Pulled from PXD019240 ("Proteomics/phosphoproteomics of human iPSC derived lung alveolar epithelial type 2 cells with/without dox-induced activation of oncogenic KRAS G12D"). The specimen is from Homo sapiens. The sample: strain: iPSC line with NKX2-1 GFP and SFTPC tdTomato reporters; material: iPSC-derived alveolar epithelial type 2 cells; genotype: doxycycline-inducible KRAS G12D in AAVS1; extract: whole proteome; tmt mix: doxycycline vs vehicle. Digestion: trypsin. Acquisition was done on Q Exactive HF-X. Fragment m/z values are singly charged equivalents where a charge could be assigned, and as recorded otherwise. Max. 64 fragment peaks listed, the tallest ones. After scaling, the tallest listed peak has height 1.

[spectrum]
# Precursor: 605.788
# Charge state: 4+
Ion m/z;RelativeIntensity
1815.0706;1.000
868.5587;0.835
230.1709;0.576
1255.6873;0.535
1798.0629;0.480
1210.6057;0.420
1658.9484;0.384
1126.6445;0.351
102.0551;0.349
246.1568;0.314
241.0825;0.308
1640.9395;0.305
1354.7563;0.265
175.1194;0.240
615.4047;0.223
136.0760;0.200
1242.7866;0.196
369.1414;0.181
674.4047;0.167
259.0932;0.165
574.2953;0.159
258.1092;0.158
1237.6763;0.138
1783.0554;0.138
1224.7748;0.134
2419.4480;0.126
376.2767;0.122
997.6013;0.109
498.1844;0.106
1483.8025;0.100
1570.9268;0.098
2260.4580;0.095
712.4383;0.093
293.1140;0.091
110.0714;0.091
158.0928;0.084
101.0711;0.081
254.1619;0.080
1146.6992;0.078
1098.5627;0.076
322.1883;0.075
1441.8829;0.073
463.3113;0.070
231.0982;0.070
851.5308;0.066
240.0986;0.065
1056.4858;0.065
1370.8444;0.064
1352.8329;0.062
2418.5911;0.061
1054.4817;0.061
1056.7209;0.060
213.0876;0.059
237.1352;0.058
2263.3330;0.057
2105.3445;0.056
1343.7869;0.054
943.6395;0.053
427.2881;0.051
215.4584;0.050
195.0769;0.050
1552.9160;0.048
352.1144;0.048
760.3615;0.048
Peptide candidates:
1. EEQEYEEEVEEEPRPAAK(+229.16): 99%
Mods: a TMT 6/10/11-plex tag on K18; Molecular formula: C100[13C]4H159N24[15N]O41; Monoisotopic mass: 2419.1230 Da; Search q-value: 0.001; Protein's organism: Homo sapiens; Precursor neutral mass: 2419.123 Da; Stretches of unproven order: Q3-E7, P13-R14, P15-A17
Matched peaks: 101.0711 (imm Q) | 102.0551 (a1) | 136.0760 (imm Y) | 230.1709 (whole tag) | 231.0982 (a2) | 241.0825 (b2-H2O) | 259.0932 (b2) | 369.1414 (b3-H2O) | 376.2767 (y1) | 498.1844 (b4-H2O) | 615.4047 (y4) | 851.5308 (y6-NH3) | 868.5587 (y6) | 997.6013 (y7) | 1126.6445 (y8) | 1237.6763 (y9-H2O) | 1255.6873 (y9) | 1354.7563 (y10) | 1483.8025 (y11)